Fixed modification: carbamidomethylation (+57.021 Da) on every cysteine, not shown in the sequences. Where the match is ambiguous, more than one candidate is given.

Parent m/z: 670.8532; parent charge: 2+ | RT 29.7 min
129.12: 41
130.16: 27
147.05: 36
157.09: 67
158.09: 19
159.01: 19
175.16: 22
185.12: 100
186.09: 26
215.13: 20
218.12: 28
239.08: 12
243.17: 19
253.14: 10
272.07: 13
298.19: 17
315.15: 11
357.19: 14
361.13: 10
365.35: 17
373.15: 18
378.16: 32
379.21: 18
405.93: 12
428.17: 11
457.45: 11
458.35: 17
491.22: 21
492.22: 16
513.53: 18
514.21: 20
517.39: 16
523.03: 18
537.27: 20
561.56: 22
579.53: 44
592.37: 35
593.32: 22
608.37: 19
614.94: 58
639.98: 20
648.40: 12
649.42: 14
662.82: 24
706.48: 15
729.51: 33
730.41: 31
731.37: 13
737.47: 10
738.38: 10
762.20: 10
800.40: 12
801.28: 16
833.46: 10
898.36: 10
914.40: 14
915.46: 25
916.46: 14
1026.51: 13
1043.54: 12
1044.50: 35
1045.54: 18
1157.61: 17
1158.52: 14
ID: IALENAHTICAK (near certain)
Modifications: only the fixed ones | Calculated monoisotopic mass: 1339.6918 Da | Error: +0.0 ppm | Intensity explained: 35% | Precursor neutral mass: 1339.692 Da
Peak annotations:
147.05 y1
218.12 y2
378.16 y3
491.22 y4
592.37 y5
729.51 y6
365.35 y6^2+
800.40 y7
914.40 y8
1043.54 y9
185.12 b2
298.19 b3
129.12 y1-H2O
361.13 y3-NH3
833.46 b8-NH3
157.09 a2

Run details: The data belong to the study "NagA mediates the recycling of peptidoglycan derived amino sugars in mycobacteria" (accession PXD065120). organism=Mycolicibacterium smegmatis. Recorded for this sample: material: whole cells; medium: Middlebrook 7H9; time: mid-exponential phase (OD600 0.8); genotype: nagA deletion mutant. Protease used: trypsin. Data acquired on Orbitrap Fusion. Expect fragment mass errors of up to 0.5 m/z.